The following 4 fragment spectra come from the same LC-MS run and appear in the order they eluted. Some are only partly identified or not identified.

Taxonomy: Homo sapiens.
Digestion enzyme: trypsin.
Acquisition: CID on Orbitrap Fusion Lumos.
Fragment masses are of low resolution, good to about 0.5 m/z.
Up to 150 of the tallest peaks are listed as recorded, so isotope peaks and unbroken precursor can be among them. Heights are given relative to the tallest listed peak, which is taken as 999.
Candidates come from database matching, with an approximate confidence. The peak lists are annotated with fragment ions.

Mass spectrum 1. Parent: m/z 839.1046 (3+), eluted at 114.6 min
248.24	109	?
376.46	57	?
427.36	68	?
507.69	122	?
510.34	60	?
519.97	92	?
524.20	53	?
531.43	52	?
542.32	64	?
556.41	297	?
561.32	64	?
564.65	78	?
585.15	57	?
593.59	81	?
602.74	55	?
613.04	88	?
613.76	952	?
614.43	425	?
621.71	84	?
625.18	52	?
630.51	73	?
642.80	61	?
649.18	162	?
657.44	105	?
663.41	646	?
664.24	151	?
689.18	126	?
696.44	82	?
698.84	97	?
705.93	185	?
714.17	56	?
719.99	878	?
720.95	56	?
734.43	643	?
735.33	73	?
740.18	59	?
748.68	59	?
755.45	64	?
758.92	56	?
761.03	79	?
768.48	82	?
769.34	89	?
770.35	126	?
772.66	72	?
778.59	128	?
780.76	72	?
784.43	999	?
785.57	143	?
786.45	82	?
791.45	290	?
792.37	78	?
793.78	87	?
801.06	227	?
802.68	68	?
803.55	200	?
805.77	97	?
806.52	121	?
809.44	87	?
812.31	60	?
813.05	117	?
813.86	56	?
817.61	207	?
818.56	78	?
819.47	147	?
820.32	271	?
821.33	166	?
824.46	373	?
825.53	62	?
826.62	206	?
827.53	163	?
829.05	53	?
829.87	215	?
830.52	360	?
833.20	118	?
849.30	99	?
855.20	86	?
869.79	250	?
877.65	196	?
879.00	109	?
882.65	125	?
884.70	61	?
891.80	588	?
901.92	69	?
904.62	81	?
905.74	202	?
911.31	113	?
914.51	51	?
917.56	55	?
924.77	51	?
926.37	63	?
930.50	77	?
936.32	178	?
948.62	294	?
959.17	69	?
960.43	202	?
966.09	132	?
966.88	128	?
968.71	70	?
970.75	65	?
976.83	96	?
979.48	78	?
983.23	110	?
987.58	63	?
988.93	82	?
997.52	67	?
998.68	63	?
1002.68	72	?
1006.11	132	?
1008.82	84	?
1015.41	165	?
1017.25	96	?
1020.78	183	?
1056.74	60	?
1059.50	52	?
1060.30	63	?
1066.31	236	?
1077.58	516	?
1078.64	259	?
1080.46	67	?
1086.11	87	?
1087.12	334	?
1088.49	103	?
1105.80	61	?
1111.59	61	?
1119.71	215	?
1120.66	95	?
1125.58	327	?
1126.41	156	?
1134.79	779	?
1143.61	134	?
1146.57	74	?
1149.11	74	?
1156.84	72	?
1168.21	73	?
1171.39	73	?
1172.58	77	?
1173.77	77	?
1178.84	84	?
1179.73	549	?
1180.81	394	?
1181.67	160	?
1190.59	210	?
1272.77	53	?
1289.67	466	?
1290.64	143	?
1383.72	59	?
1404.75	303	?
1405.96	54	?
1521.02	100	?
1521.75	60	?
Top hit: unidentified

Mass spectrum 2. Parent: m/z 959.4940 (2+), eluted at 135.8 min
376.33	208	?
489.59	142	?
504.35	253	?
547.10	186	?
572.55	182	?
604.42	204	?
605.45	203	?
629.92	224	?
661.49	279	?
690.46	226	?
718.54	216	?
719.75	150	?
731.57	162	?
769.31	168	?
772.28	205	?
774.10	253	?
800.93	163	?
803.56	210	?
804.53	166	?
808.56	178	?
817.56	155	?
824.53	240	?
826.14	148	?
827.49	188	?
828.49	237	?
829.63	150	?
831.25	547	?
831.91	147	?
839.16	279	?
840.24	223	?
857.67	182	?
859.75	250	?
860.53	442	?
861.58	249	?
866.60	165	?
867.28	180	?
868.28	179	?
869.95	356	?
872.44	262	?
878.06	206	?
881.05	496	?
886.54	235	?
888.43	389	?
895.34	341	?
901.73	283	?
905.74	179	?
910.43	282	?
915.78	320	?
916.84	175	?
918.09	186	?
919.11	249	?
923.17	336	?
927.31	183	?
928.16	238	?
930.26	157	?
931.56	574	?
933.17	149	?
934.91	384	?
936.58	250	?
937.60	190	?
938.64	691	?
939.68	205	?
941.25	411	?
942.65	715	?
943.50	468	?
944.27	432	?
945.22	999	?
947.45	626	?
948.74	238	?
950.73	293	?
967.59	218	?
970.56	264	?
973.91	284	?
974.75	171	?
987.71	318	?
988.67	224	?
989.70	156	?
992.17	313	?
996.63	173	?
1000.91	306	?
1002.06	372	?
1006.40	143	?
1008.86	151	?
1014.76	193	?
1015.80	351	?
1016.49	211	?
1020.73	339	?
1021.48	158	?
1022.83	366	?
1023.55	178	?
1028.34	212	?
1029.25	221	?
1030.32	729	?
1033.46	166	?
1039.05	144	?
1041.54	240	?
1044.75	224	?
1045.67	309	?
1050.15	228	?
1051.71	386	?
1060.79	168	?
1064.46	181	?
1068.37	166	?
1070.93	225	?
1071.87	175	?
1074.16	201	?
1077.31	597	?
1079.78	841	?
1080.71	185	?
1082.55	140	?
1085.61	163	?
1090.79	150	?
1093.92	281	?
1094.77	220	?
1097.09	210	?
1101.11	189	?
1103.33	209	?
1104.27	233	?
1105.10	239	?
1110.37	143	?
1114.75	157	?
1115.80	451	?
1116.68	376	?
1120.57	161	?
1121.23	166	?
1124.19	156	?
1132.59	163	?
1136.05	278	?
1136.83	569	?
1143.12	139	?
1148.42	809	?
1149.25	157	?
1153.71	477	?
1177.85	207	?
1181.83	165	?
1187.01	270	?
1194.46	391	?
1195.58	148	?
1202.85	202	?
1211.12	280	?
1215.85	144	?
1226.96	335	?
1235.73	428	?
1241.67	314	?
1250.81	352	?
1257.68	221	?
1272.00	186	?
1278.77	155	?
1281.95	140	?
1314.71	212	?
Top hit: unassigned

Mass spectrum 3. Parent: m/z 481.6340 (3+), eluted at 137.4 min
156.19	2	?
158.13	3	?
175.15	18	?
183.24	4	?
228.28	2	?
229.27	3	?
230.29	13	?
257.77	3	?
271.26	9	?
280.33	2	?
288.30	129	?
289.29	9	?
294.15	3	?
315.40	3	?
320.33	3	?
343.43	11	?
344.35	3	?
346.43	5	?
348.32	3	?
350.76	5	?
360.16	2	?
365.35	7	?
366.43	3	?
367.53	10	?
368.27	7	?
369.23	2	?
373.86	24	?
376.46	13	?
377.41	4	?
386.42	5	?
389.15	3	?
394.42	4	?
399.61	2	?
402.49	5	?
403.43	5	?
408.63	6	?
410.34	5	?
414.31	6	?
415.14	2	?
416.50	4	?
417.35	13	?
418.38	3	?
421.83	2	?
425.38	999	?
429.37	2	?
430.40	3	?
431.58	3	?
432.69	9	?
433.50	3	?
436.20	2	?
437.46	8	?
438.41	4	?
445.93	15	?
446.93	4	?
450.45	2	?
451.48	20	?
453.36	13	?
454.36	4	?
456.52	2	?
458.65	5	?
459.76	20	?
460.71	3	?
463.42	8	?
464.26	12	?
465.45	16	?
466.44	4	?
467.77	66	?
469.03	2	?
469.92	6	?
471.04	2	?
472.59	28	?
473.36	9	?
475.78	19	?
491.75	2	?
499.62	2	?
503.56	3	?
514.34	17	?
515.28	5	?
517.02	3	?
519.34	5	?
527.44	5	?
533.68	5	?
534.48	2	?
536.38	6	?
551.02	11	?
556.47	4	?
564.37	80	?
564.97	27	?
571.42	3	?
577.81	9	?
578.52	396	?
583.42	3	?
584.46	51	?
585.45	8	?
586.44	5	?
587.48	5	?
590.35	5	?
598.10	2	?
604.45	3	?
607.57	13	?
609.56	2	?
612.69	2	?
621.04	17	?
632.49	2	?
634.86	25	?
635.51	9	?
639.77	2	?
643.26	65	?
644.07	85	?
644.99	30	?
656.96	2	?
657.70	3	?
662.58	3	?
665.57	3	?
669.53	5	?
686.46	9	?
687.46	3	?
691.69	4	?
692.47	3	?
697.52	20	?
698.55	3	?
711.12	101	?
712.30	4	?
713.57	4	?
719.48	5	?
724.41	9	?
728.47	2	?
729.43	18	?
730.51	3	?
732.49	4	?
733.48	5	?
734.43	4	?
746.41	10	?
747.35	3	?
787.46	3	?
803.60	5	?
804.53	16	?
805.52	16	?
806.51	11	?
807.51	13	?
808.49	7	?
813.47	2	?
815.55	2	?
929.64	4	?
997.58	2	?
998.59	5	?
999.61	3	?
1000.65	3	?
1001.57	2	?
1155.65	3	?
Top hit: none found

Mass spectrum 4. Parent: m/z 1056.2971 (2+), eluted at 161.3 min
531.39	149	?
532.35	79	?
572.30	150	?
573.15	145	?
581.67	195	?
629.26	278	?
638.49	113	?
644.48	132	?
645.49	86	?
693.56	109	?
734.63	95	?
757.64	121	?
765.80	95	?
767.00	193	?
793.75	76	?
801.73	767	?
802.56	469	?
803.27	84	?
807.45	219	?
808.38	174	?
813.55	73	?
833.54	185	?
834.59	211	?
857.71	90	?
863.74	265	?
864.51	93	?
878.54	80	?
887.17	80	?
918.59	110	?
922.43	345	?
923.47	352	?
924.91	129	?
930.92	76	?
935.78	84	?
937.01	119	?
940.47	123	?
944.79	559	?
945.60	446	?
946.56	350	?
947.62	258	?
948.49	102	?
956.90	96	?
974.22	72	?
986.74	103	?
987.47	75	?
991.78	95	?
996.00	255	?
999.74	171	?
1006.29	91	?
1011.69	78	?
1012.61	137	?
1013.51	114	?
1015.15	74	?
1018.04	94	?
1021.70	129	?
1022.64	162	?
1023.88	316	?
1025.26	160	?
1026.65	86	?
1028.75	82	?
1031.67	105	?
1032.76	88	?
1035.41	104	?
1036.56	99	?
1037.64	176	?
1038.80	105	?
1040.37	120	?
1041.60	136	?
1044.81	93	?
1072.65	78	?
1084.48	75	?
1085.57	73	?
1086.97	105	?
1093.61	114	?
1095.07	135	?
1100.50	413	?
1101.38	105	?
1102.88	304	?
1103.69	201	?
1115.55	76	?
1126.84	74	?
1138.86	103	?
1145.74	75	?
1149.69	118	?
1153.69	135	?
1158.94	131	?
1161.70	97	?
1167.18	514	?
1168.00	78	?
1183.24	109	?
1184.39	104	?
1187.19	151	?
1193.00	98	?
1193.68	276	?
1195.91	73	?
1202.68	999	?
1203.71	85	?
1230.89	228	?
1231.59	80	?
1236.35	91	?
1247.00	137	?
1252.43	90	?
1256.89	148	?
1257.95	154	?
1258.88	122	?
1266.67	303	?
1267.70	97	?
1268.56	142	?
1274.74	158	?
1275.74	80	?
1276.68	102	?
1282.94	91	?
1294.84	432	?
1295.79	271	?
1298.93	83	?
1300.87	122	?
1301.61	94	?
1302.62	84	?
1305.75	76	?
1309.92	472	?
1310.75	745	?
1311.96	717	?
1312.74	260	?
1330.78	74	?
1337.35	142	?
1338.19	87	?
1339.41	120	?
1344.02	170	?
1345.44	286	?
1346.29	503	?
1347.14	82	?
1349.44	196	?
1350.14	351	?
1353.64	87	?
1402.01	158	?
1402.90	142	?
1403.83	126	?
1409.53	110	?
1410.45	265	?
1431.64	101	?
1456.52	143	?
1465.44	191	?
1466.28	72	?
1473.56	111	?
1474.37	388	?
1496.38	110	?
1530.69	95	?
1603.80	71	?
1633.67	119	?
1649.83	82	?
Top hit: unknown